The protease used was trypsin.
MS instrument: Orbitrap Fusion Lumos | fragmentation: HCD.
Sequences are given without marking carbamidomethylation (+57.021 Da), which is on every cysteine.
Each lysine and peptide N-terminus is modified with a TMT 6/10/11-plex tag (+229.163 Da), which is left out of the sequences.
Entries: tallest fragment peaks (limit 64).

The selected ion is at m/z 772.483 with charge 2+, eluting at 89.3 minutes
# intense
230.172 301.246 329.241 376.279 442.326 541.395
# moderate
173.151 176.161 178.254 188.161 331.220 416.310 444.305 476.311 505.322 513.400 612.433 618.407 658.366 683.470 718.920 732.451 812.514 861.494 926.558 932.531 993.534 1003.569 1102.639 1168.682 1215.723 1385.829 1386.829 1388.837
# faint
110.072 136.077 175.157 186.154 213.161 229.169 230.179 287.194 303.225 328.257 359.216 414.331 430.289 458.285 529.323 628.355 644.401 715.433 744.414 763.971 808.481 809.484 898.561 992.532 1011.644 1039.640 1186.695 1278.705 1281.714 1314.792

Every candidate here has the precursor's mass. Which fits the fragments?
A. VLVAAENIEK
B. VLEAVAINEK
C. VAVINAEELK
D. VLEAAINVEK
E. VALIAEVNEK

Best fit: A
Looking at matched b and y ions, we get 18 for A, 10 for B, 8 for C, 8 for D and 6 for E.

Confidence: almost certain
Marked peaks: internal-LV 213.161; tag ion 230.172; a1 301.246; b1 329.241; y1 376.279; a2 414.331; b2 442.326; y2 505.322; a3 513.400; b3 541.395; b4 612.433; y3 618.407; b5 683.470; y4 732.451; precursor-NH3++ 763.971; b6 812.514; y5 861.494; a7 898.561; b7 926.558; y6 932.531; y7 1003.569; a8 1011.644; b8 1039.640; y8 1102.639; b9 1168.682; y9 1215.723